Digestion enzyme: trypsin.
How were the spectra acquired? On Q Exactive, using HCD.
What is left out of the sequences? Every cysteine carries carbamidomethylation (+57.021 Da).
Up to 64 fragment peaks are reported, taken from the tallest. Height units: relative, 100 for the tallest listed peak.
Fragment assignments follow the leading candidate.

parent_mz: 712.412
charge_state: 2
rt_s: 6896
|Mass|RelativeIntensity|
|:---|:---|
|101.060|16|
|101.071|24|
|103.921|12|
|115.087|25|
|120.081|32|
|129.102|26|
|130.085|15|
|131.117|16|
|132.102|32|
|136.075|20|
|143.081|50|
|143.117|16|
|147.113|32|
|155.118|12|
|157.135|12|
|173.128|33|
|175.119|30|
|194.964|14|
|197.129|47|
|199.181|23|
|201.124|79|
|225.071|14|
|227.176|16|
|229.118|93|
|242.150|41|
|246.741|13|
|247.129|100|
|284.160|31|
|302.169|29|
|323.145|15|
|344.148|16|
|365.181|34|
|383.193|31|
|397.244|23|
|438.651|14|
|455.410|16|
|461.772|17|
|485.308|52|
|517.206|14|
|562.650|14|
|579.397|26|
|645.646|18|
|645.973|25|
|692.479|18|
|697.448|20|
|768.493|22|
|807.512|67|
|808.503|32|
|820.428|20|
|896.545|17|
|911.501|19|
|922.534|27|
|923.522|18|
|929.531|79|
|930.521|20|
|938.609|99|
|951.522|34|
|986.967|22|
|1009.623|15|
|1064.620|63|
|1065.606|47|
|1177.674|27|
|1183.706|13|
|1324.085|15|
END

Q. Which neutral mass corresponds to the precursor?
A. The m/z less the proton mass (1.00728), all multiplied by 2, is 1422.809 Da.

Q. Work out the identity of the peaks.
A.
247.129 y2
938.609 y8
229.118 y2-H2O
1064.620 b10
143.081 b2
242.150 b3
951.522 b9
132.102 y1
579.397 internal PRVLL
115.087 a2
820.428 b8-H2O
692.479 internal PRVLLL
344.148 internal VED

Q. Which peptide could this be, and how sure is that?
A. AAVEDPRVLLLDL - 0.99